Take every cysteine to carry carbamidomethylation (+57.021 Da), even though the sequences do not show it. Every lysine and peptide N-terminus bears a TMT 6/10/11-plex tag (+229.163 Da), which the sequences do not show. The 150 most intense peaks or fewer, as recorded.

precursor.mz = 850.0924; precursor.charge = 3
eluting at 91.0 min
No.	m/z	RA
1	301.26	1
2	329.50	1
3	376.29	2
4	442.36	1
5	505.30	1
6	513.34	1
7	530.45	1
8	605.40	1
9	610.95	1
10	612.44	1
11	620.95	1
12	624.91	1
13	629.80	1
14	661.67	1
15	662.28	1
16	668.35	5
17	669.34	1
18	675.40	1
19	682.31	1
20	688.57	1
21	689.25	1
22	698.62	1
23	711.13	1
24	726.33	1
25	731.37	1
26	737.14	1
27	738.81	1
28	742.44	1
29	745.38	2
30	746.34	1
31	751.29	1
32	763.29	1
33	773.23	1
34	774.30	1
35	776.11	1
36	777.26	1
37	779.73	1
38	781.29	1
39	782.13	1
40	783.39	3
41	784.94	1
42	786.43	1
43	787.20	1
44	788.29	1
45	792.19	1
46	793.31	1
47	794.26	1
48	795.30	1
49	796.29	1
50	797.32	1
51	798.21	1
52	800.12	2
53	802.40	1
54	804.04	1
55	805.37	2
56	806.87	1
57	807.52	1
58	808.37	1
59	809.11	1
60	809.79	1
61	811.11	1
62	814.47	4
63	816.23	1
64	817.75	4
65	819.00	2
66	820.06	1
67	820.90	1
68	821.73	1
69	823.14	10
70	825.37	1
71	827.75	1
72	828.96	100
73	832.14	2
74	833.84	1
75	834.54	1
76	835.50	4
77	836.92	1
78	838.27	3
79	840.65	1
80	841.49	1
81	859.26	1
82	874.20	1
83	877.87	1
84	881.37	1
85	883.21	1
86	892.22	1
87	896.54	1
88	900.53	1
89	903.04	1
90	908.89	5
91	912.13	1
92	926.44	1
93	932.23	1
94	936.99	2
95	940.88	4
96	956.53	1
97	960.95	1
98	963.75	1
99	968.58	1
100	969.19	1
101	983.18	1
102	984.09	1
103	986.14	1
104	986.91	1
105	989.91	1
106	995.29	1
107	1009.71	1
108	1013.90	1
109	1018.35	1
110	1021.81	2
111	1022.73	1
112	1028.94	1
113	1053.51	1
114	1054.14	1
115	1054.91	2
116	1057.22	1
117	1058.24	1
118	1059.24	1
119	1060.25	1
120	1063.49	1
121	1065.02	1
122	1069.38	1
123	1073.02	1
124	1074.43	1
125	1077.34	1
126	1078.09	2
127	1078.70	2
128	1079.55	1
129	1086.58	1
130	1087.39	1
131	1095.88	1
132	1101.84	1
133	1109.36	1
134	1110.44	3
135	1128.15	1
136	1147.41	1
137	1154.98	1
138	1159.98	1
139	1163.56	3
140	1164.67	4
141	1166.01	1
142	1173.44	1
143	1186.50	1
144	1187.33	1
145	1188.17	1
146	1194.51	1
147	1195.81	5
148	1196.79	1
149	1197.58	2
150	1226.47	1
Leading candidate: unassigned

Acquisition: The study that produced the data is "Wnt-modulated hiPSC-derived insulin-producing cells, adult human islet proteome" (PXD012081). The sample was taken from Homo sapiens. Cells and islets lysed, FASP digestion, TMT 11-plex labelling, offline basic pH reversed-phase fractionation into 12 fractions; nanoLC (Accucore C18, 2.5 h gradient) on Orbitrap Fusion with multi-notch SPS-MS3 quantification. Sample conditions: run type: fraction series; material: hiPSC-derived pancreatic endocrine cells and adult pancreatic islets (mixed in TMT pool); extract: basic pH reversed-phase peptide fraction. The enzyme used for digestion was trypsin. The spectra come from Orbitrap Fusion, and fragmentation was by CID. MS2 resolution: low (0.5 m/z tolerance).